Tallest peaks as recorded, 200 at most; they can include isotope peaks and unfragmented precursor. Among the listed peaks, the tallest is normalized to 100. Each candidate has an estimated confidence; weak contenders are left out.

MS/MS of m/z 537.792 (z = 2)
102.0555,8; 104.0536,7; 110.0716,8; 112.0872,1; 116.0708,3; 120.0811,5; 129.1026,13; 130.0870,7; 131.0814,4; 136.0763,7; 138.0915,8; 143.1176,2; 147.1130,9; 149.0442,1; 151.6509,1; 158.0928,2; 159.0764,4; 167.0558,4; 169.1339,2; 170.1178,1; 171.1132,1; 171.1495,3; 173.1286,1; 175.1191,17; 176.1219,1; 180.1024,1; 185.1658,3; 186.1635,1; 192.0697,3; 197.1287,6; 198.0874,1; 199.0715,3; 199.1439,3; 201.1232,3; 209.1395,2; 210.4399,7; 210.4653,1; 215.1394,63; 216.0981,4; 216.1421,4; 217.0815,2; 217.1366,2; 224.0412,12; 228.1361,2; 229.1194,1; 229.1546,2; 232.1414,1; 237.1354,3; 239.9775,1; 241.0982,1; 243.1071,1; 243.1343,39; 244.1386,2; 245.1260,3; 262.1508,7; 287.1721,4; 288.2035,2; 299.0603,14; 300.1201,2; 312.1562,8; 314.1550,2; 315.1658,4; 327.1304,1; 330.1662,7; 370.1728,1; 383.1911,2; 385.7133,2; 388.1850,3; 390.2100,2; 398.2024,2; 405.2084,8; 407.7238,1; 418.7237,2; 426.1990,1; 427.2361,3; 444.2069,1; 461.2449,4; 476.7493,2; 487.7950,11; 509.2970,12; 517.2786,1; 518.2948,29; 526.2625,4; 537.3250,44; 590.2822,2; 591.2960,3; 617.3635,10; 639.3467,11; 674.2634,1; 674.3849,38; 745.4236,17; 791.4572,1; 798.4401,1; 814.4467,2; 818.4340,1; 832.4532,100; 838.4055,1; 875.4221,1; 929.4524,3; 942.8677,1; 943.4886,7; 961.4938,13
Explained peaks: y8 832.4532; a2 215.1394; b2 243.1343; y6 674.3849; y4 518.2948; y1 175.1191; y7 745.4236; y9 961.4938; y5 617.3635; immonium E 102.0555; y3 405.2084; b3-18 312.1562; y9-18 943.4886; b3 330.1662; y2 262.1508; a2 13C 216.1421; int SA 159.0764; int SAG 216.0981; int SAGV 315.1658; int SA-28 131.0814; y3-17 388.1850; int ES-18 199.0715; y2-17 245.1260; y2-18 244.1386; int ES 217.0815; y8-18 814.4467; y1-17 158.0928; int AGV 228.1361; b4-18 383.1911; immonium R-17 112.0872; y8-18^2+ 407.7238; int SAG-18 198.0874; y1 13C 176.1219
Top hit: LESAGVIE[+14.0157]SR, probability 90%
Modifications: methylation on E8 | Matched intensity: 60% | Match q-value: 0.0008 | Precursor neutral mass: 1073.569 Da | Order not shown by the fragments: none

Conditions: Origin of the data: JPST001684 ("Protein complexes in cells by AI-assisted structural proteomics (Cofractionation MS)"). Sample organism: Bacillus subtilis subsp. subtilis str. 168. Recorded for this sample: strain: 168. Digestion was done with trypsin. The instrument used was Q Exactive.